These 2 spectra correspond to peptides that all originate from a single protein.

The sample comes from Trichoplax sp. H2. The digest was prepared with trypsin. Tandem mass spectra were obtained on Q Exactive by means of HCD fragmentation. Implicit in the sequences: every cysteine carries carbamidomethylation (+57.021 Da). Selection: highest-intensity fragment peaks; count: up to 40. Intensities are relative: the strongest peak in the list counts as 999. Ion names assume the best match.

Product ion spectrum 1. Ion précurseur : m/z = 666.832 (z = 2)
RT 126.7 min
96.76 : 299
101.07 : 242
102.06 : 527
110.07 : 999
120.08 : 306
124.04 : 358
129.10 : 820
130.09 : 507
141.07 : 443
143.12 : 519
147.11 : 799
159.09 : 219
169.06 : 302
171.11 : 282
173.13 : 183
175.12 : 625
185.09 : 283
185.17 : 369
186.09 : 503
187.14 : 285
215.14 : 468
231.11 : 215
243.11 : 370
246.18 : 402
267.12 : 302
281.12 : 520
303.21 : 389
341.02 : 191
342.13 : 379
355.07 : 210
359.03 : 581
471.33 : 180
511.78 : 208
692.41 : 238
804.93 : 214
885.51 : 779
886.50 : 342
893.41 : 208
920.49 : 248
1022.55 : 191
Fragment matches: 175.12 [y1]; 303.21 [y2]; 692.41 [y5]; 920.49 [y7]; 342.13 [b3]; 185.09 [a2]; 101.07 [imm. Q]; 102.06 [imm. E]; 120.08 [imm. F]
Candidate peptides:
* [-17.0265]-QTEANNFLEKR (firm)

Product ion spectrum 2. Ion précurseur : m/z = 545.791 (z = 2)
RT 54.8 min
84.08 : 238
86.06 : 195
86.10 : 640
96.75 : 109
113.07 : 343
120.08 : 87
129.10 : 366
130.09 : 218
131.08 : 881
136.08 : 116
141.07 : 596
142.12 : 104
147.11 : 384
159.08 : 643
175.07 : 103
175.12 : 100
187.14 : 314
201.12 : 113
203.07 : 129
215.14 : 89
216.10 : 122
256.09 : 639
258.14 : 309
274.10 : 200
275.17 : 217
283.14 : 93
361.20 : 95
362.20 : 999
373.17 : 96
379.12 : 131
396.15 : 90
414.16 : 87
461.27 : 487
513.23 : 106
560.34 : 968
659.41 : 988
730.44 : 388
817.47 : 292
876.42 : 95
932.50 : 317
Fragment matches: 147.11 [y1]; 275.17 [y2]; 362.20 [y3]; 461.27 [y4]; 560.34 [y5]; 659.41 [y6]; 730.44 [y7]; 817.47 [y8]; 932.50 [y9]; 159.08 [b2]; 274.10 [b3]; 129.10 [y1-H2O]; 130.09 [y1-NH3]; 258.14 [y2-NH3]; 141.07 [b2-H2O]; 256.09 [b3-H2O]; 414.16 [b5-H2O]; 513.23 [b6-H2O]; 131.08 [a2]; 175.07 [int(DS-CO)]; 203.07 [int(DS)]; 216.10 [int(SQ)]; 373.17 [int(DSAV)]; 84.08 [imm. K-NH3]
Candidate peptides:
* GTDSAVVVSQK (firm)

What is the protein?
Proteasome subunit alpha type (TRIADDRAFT_27191, B3S0R2, Trichoplax adhaerens).

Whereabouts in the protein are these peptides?
GTDSAVVVSQK (47-57), QTEANNFLEKR (175-185).

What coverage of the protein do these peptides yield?
22 out of 249 residues (9%).